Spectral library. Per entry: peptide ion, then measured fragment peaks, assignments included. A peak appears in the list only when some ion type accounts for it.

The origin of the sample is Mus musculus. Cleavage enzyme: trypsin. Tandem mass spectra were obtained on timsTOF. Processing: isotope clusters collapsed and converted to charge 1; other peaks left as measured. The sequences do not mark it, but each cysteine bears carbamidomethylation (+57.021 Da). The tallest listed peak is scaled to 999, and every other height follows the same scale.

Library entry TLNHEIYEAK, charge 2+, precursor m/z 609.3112
86.097	285	immonium L/I
87.056	70	immonium N
102.055	118	immonium E
110.072	265	immonium H
129.102	999	y1-H2O+
130.086	262	y1-NH3+
136.076	197	immonium Y
147.113	451	y1+
187.144	698	a2+
200.139	103	y2-H2O+
201.086	95	internal-EA
201.124	73	y2-NH3+
215.139	245	b2+
218.150	507	y2+
252.110	98	internal-NH
329.181	76	b3+
494.233	74	internal-LNHE
510.256	98	y4+
595.281	190	b5+
623.339	81	y5+
708.369	123	b6+
752.382	150	y6+
889.443	119	y7+
1003.479	356	y8+
Conf.: 99%